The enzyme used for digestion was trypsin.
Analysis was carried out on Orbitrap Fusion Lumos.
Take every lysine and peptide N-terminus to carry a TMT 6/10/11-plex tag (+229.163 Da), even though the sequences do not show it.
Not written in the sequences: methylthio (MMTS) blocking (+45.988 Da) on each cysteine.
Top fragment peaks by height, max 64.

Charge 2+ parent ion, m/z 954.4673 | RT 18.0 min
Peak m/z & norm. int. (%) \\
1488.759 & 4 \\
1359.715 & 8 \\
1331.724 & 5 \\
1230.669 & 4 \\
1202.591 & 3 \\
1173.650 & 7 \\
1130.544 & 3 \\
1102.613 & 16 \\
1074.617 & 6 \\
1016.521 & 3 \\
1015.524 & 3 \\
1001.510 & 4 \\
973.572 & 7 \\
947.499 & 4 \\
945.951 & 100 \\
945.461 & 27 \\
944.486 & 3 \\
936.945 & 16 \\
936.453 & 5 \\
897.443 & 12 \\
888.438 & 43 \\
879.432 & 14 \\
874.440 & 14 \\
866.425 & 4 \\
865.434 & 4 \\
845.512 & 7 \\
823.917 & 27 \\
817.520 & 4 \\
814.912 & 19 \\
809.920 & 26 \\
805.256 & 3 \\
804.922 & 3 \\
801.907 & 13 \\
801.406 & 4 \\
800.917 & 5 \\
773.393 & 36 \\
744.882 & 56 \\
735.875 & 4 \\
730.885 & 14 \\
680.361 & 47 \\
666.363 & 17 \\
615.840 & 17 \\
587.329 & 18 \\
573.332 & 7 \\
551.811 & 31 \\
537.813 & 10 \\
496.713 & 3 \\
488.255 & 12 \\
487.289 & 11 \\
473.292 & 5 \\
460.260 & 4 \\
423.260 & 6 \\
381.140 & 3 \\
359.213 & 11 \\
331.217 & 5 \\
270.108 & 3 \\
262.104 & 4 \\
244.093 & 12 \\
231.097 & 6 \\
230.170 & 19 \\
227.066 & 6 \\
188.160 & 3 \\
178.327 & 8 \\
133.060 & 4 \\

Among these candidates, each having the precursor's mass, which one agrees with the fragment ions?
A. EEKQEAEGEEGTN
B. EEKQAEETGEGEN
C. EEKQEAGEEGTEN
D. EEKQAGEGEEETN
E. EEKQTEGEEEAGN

Answer C: EEKQEAGEEGTEN.

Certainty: near certain
Labelled peaks: y1 = 133.060 | cleaved tag = 230.170 | int(TE) = 231.097 | y2-H2O = 244.093 | y2 = 262.104 | a1 = 331.217 | b1 = 359.213 | a2 = 460.260 | b2 = 488.255 | b6^2+ = 587.329 | b7^2+ = 615.840 | b8^2+ = 680.361 | b9-H2O^2+ = 735.875 | b9^2+ = 744.882 | b10^2+ = 773.393 | b11-H2O^2+ = 814.912 | a3 = 817.520 | b11^2+ = 823.917 | b3 = 845.512 | b12-H2O^2+ = 879.432 | b12^2+ = 888.438 | parent-H2O^2+ = 945.461 | parent-NH3^2+ = 945.951 | b4 = 973.572 | a5 = 1074.617 | b5 = 1102.613 | b6 = 1173.650 | b7 = 1230.669 | a8 = 1331.724 | b8 = 1359.715 | b9 = 1488.759